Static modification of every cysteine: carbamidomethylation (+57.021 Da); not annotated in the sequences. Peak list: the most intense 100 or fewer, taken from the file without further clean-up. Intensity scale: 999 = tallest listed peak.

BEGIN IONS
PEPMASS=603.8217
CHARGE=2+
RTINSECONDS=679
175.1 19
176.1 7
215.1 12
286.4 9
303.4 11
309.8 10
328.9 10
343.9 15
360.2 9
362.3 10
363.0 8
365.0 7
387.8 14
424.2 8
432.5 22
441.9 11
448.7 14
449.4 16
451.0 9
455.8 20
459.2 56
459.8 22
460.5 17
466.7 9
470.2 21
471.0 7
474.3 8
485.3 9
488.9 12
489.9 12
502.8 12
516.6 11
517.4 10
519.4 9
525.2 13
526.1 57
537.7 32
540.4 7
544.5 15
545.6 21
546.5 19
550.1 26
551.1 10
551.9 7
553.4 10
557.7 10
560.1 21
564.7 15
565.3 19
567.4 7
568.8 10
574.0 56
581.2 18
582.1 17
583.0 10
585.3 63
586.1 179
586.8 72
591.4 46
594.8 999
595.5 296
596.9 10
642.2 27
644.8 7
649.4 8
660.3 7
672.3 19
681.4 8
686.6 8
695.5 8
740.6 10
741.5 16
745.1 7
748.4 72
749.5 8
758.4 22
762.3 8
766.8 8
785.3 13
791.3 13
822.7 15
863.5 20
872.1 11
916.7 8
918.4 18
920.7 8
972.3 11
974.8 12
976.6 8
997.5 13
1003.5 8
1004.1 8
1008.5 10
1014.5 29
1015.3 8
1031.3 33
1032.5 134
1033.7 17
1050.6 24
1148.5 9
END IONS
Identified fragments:
594.8 precursor-H2O^2+
1032.5 b8
748.4 b6
526.1 y8^2+
459.2 y3
1014.5 b8-H2O
1050.6 y8
758.4 y6
1015.3 b8-H2O M+1
749.5 b6 M+1
Match: RYELADQRR
Reliability: 0.90
Elemental formula: C50H83N19O16
Monoisotopic mass: 1205.6265 Da
Intensity explained: 44%
Cleavages seen: 4 of 8
Source protein: Methylmalonyl-CoA mutase (Amuc_1984, B2UNS9)
Organism: Akkermansia muciniphila
Precursor neutral mass: 1205.629 Da
Residues whose order the peaks leave open: Y2-E3, L4-D6, Q7-R8

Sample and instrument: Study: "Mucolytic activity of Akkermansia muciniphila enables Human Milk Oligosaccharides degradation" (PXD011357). The sample originates from Akkermansia muciniphila ATCC BAA-835. Conditions of this sample: strain: Muc T (ATCC BAA-835); material: cells; genotype: wild type; medium: basal medium with 0.5% purified mucin; time: 15 h. Enzyme: trypsin. The peptide ions were fragmented by CID; the mass spectrometer was LTQ Orbitrap. Fragment masses are of low resolution, good to about 0.5 m/z.